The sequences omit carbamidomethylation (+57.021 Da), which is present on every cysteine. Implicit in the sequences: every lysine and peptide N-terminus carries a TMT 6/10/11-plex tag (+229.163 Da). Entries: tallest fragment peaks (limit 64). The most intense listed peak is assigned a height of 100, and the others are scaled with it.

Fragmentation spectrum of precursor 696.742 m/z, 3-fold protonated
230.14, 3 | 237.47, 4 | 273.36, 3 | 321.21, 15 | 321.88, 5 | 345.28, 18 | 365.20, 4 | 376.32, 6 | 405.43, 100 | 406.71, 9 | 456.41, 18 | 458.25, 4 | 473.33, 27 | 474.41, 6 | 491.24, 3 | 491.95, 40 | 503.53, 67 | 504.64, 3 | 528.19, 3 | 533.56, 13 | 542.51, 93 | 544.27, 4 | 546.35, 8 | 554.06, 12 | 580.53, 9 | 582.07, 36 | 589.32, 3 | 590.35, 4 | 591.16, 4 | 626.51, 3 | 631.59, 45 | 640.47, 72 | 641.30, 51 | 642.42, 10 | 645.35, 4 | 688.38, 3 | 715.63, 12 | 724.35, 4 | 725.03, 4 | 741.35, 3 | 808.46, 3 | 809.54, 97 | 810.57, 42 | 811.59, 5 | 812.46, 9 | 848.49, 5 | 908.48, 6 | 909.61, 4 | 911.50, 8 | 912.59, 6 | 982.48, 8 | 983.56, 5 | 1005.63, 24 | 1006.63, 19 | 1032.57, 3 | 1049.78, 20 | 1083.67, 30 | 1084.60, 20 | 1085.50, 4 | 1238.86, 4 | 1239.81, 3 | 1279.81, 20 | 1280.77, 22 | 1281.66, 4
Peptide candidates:
1) EVPADAVATPVPAPAPK [near certain]
Molecular formula: C90[13C]8H160N20[15N]2O27; Calculated monoisotopic mass: 2087.2032 Da; Explained intensity: 80%; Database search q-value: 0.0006; Source protein: peptidylprolyl isomerase (PAPYR_4128, A0ABQ8USL5); Protein positions: 512-528; Species: Paratrimastix pyriformis
Peak identities: 321.21 is y4++, 376.32 is y1, 405.43 is y6++, 406.71 is b6++, 456.41 is b7++ or y2-NH3, 458.25 is b2, 473.33 is y2, 474.41 is y2 isotope, 491.95 is b8++, 503.53 is y8++, 533.56 is b9-H2O++, 542.51 is b9++, 554.06 is y9++, 580.53 is y10-H2O++, 582.07 is b10-H2O++, 589.32 is y10++, 626.51 is b4, 631.59 is b11-H2O++, 640.47 is b11++, 715.63 is b13-H2O++, 741.35 is b5, 808.46 is b15++, 809.54 is y6, 810.57 is y6 isotope, 812.46 is b6, 908.48 is y7, 909.61 is y7 isotope, 911.50 is b7, 982.48 is b8, 983.56 is b8 isotope, 1005.63 is y8, 1006.63 is y8 isotope, 1083.67 is b9, 1084.60 is b9 isotope, 1279.81 is b11

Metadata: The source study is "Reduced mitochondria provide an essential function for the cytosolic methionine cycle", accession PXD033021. Organism(s): Paratrimastix pyriformis. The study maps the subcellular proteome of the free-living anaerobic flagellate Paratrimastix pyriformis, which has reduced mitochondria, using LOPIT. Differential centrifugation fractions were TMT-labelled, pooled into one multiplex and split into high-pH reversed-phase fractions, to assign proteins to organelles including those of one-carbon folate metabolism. Sample details: material: cells; tmt channels: differential centrifugation subcellular fractions (LOPIT). Protease used: trypsin. For these measurements the instrument was Orbitrap Fusion and fragmentation was done by CID. Fragments were measured at unit resolution, so match them within 0.5 m/z.